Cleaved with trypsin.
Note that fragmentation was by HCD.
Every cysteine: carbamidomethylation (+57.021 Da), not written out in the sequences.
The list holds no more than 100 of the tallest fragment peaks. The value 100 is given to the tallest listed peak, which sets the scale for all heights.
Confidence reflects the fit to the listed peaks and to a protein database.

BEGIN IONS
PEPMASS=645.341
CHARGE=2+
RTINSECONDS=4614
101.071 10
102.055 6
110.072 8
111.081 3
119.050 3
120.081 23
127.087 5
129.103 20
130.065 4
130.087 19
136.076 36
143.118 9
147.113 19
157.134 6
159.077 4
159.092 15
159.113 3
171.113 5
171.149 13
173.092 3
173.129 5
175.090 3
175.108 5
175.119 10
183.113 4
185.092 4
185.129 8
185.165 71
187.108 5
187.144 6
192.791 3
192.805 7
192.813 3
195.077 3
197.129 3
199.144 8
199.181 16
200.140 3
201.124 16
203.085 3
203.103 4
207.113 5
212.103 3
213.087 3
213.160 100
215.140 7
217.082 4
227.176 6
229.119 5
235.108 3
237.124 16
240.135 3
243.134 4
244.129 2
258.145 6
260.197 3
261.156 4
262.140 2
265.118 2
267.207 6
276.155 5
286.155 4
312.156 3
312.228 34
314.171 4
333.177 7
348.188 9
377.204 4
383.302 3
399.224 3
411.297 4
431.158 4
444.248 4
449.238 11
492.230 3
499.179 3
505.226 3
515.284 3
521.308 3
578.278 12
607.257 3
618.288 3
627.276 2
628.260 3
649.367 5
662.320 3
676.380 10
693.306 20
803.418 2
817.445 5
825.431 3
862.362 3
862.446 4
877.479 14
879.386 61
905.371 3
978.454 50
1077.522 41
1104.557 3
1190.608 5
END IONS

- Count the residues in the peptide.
  Residues: 11.

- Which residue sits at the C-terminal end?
  K, that is, lysine.

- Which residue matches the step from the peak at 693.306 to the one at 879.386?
  The interval measures 186.080 and matches tryptophan (W), residue mass 186.079.

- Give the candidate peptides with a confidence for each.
  VLVVWDETSNK, 99%

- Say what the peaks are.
  * 102.055 = E immonium
* 129.103 = y(1)-H2O
* 130.087 = y(1)-NH3
* 147.113 = y(1)
* 159.092 = W immonium
* 171.149 = int VV-CO
* 185.165 = a(2)
* 199.144 = int VV
* 213.160 = b(2)
* 244.129 = y(2)-NH3
* 261.156 = y(2)
* 286.155 = int VW
* 312.228 = b(3)
* 348.188 = y(3)
* 383.302 = a(4)
* 411.297 = b(4)
* 431.158 = int WDE
* 449.238 = y(4)
* 578.278 = y(5)
* 693.306 = y(6)
* 862.362 = y(7)-NH3
* 879.386 = y(7)
* 978.454 = y(8)
* 1077.522 = y(9)
* 1190.608 = y(10)